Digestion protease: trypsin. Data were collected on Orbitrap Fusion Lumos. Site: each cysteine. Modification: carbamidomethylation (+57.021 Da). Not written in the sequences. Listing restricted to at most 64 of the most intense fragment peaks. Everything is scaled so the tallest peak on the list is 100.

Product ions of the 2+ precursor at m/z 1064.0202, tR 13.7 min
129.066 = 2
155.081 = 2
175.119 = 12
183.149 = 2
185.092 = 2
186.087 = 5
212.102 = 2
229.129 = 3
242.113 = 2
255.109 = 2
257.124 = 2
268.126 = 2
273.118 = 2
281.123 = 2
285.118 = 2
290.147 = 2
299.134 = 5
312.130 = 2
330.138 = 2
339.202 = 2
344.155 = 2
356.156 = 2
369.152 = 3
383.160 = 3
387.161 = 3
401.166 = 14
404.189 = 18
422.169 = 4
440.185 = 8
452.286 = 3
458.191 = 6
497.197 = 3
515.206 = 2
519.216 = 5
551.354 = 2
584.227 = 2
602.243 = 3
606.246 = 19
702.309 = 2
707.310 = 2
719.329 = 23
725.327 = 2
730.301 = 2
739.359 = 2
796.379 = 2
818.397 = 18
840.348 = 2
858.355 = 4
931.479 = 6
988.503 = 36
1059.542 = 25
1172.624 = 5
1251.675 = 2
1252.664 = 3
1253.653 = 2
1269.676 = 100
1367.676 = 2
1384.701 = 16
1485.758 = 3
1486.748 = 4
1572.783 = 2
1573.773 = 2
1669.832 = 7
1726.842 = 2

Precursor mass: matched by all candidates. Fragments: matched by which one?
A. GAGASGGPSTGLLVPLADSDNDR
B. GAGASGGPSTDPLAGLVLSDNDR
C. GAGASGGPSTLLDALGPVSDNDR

B: GAGASGGPSTDPLAGLVLSDNDR. b and y ions matched in the spectrum: 15 for A, 22 for B and 15 for C.

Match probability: 99%
Fragment annotation: 129.066 b2 | 155.081 int GP | 175.119 y1 | 185.092 int PS | 186.087 b3 | 212.102 int GGP | 229.129 a4 | 242.113 int GPS | 257.124 b4 | 273.118 y2-NH3 | 290.147 y2 | 299.134 int SGGP | 339.202 int PLAG | 344.155 b5 | 387.161 y3-NH3 | 401.166 int PSTD | 404.189 y3 | 440.185 b7-H2O | 452.286 int PLAGL | 519.216 y4 | 551.354 int PLAGLV | 606.246 y5 | 702.309 y6-NH3 | 719.329 y6 | 818.397 y7 | 840.348 b11-H2O | 858.355 b11 | 931.479 y8 | 988.503 y9 | 1059.542 y10 | 1172.624 y11 | 1251.675 y12-H2O | 1269.676 y12 | 1367.676 y13-NH3 | 1384.701 y13 | 1485.758 y14 | 1572.783 y15 | 1669.832 y16 | 1726.842 y17